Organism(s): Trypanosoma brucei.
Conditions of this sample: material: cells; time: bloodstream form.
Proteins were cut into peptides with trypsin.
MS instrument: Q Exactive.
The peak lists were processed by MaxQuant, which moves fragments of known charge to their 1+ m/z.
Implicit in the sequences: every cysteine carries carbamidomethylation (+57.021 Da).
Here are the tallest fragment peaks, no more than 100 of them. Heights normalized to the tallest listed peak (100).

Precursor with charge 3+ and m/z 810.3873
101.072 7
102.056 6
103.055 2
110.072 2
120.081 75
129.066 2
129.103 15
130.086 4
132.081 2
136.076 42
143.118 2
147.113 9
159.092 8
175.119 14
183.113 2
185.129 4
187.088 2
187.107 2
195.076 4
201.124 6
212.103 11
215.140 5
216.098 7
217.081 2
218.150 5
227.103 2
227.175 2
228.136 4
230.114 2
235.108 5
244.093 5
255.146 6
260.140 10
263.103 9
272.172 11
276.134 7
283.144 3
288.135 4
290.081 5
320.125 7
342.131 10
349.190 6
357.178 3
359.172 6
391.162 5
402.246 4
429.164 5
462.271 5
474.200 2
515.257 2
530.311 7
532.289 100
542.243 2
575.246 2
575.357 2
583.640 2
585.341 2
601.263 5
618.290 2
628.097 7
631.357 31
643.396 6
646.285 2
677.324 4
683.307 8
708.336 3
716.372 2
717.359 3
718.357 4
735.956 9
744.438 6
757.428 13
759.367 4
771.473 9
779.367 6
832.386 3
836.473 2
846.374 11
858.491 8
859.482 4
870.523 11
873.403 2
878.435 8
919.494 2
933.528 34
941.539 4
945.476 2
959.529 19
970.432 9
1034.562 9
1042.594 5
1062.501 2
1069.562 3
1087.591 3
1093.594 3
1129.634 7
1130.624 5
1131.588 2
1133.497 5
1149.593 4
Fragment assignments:
147.113: y1
218.150: y2
349.190: y3
462.271: y4
575.357: y5
836.473: y7
933.528: y8
1034.562: y9
1149.593: y10
288.135: b2
708.336: b5
970.432: b7
1133.497: b8
129.103: y1-H2O
130.086: y1-NH3
201.124: y2-NH3
1131.588: y10-H2O
1062.501: y17-H2O 2+
260.140: a2
359.172: PNF internal
585.341: PNFLL internal
102.056: immonium E
120.081: immonium F
136.076: immonium Y
159.092: immonium W
Sequence: TWKYEDFYFDTPNFLLMAK, probability 0.99
Modifications: none
Intensity explained: 35%
Bond coverage: 13 of 18
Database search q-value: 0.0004
Precursor neutral mass: 2428.140 Da
Order not fixed by the main ion series: T1-W2, K3-E5, D6-F7, N13-F14